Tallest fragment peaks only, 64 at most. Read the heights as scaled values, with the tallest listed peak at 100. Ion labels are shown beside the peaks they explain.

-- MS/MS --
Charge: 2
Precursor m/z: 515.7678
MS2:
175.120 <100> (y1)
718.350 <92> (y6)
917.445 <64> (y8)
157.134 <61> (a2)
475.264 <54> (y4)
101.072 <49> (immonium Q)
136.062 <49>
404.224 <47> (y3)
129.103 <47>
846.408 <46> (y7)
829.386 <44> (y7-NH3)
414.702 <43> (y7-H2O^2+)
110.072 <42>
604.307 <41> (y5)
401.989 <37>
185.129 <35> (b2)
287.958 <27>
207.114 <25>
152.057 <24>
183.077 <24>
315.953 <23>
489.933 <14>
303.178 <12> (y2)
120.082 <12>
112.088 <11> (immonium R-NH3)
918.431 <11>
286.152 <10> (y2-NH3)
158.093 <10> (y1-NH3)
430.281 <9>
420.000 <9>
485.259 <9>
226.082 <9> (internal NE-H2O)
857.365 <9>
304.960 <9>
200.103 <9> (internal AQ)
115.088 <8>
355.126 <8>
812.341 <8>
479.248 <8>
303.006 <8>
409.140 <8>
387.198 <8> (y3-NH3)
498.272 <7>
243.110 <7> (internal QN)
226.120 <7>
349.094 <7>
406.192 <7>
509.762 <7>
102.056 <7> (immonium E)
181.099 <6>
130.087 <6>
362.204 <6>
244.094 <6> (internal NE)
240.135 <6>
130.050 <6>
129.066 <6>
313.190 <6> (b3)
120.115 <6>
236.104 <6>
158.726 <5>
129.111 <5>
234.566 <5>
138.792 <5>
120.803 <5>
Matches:
1. IAQNEATQR, very strong
Modified residues: none
Monoisotopic mass: 1029.5203 Da
Precursor mass error: +0.7 ppm
Explained intensity: 59%
Backbone bonds with an ion: 8 of 8
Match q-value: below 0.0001

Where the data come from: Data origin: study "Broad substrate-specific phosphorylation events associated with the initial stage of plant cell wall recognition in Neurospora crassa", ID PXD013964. Species: Neurospora crassa. Digestion: trypsin. The spectra were recorded on Q Exactive.